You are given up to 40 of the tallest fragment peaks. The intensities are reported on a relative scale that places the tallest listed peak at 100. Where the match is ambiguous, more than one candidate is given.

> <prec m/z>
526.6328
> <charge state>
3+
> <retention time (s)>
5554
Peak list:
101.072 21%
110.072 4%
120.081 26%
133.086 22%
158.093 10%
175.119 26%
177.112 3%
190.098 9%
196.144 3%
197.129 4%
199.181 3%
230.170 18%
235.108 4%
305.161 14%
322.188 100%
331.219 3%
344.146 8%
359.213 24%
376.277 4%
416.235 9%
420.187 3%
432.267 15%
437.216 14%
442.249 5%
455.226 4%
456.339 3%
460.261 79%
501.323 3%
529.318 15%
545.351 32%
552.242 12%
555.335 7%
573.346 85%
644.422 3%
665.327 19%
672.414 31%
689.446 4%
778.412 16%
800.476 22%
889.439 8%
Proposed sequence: (+229.16)-ETIVQLIDDFR
How sure: almost certain, 99%
Runners-up: none
Modified residues: a TMT 6/10/11-plex tag on the N-terminus; Mass error: +6.5 ppm; Backbone bonds with an ion: 10 of 10; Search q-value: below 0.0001; Protein: SRSF protein kinase 3 (Srpk3, Q9Z0G2); Location: 140-150; Observed mass: 1576.877 Da
Peak annotations:
| m/z | ion |
|---|---|
| 101.072 | imm. Q |
| 120.081 | imm. F |
| 158.093 | y1-NH3 |
| 175.119 | y1 |
| 230.170 | intact tag |
| 305.161 | y2-NH3 |
| 322.188 | y2 |
| 331.219 | a1 |
| 344.146 | int IDD |
| 359.213 | b1 |
| 420.187 | y3-NH3 |
| 432.267 | a2 |
| 437.216 | y3 |
| 442.249 | b2-H2O |
| 460.261 | b2 |
| 545.351 | a3 |
| 552.242 | y4 |
| 555.335 | b3-H2O |
| 573.346 | b3 |
| 644.422 | a4 |
| 665.327 | y5 |
| 672.414 | b4 |
| 778.412 | y6 |
| 800.476 | b5 |
| 889.439 | y7-NH3 |

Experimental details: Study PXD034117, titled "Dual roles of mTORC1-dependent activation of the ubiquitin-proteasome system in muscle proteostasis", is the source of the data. The sample derives from Mus musculus. Conditions of this sample: material: skeletal muscle. Peptides were generated by digestion with trypsin. Measured on Q Exactive HF.